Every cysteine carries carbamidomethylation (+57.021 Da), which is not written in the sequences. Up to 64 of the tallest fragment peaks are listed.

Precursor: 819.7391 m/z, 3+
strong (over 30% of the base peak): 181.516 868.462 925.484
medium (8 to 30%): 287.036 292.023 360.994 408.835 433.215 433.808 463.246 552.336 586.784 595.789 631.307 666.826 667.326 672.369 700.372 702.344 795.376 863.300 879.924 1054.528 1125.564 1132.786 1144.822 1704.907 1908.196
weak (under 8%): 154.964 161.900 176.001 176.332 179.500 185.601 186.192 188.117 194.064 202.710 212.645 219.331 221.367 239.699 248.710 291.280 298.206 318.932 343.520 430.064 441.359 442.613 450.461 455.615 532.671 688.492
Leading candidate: QGWHLTPGGQAGAAAEGPAPVASGGGR
Est. probability: 90%
Modifications: none
Chemical formula: C105H161N35O34
Calculated monoisotopic mass: 2456.1945 Da
Intensity explained: 35%
Bond coverage: 8 of 26
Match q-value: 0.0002
Species: Chlamydomonas reinhardtii
Observed mass: 2456.195 Da
Order taken from the database: Q1-G12, P18-A19, P20-A22, S23-R27
Identified fragments: 433.22 [y5+], 463.25 [y11++], 586.78 [b12-H2O++], 595.79 [b12++], 631.31 [b13++], 666.83 [b14++], 700.37 [y8+], 702.34 [b15++], 795.38 [b17++], 868.46 [y10+], 925.48 [y11+], 1054.53 [y12+], 1125.56 [y13+]

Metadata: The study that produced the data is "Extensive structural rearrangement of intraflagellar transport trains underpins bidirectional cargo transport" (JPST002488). The sample was taken from Chlamydomonas reinhardtii. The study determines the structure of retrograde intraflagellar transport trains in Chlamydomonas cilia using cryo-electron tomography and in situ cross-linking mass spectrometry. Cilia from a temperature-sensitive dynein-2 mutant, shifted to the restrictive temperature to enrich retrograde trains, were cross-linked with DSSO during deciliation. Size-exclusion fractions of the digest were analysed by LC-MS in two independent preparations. Recorded for this sample: strain: CC-4422 (dhc1b-3, mt+); genotype: dhc1b-3 temperature-sensitive dynein-2 heavy chain mutant; material: cilia; treatment: 34 °C for 10 hours, in situ DSSO cross-linking; medium: Tris-acetate-phosphate (TAP); extract: DSSO cross-linked peptides, size exclusion chromatography fraction; fraction: SEC C4. Protease: trypsin. The spectra were recorded on Orbitrap Eclipse.